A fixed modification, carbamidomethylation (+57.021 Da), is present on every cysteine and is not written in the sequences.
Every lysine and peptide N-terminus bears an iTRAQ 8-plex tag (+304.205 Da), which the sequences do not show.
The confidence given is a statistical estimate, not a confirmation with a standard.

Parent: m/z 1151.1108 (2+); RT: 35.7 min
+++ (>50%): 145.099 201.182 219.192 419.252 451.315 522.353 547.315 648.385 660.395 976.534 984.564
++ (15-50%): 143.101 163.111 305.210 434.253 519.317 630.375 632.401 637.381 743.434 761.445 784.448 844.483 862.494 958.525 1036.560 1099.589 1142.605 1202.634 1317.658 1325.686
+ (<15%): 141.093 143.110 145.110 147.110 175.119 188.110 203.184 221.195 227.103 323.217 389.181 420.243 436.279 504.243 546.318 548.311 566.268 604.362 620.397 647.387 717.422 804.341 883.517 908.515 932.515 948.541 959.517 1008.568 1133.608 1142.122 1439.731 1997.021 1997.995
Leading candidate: NQLTTNPEN[Deamidated]TVFDAK (confident, 99%)
Chemical formula: C86[13C]14H161N25[15N]2O34
Mass error: -1.7 ppm
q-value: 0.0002
Ion assignments:
y1 451.315
y2 522.353
y3 637.381
y4 784.448
y5 883.517
y6 984.564
y7 1099.589
y9 1325.686
y10 1439.731
b1 419.252
b2 547.315
b3 660.395
b4 761.445
b5 862.494
b6 976.534
b8 1202.634
b9 1317.658
b4-H2O 743.434
b5-H2O 844.483
b6-H2O 958.525
b6-NH3 959.517
a2 519.317
a3 632.401
a6 948.541
p-NH3++ 1142.605
int PE 227.103
intact tag 305.210

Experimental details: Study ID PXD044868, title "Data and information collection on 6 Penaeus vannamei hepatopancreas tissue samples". Organism(s): Penaeus vannamei. Proteolysis was carried out with trypsin. The measurements were made on Q Exactive HF.